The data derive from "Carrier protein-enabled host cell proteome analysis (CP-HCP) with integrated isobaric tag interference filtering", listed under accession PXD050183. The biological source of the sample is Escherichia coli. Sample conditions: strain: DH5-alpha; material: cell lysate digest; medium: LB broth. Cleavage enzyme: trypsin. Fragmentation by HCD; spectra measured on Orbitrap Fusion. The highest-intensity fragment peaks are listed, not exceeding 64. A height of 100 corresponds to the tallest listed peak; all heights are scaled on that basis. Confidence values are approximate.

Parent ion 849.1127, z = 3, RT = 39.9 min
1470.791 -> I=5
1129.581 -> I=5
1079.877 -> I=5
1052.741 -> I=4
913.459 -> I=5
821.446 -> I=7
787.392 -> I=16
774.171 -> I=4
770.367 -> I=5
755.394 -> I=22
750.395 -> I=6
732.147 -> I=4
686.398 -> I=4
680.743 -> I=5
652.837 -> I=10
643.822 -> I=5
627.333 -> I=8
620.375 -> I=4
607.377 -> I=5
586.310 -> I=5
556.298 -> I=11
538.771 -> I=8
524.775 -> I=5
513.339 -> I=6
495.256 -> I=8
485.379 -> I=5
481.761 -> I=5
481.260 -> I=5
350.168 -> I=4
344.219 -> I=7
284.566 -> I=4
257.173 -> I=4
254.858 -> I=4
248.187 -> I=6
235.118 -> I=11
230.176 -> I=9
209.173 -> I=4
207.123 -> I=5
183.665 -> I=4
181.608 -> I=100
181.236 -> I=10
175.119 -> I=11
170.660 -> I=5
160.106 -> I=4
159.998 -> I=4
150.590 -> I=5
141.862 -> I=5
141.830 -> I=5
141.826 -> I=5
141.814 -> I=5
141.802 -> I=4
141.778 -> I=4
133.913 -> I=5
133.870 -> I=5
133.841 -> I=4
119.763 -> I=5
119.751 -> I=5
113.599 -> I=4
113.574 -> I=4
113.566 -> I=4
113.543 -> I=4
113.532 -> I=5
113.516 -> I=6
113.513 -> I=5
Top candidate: (tmt)-NPDAQPHSINLTQLPISEADR
Certainty: 90%
Mods: a TMT 6/10/11-plex tag on the N-terminus; Monoisotopic mass: 2544.3135 Da; Error: +1.1 ppm; Matched intensity: 25%; Cleavages seen: 9 of 20; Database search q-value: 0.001; From protein: Hydrogenase-1 operon protein HyaF (hyaF, P19932); Protein's organism: Escherichia coli; Order not shown by the fragments: P2-D3, P6-H7, I9-L11, T12-L14, P15-D20
Fragment ions:
| m/z | ion |
|---|---|
| 175.119 | y1+ |
| 787.392 | y7+ |
| 1129.581 | y10+ |
| 344.219 | b1+ |
| 556.298 | b3+ |
| 627.333 | b4+ |
| 755.394 | b5+ |
| 495.256 | b7++ |
| 538.771 | b8++ |
| 770.367 | y7-NH3+ |
| 586.310 | b9-H2O++ |
| 643.822 | b10-NH3++ |
| 750.395 | b12-H2O++ |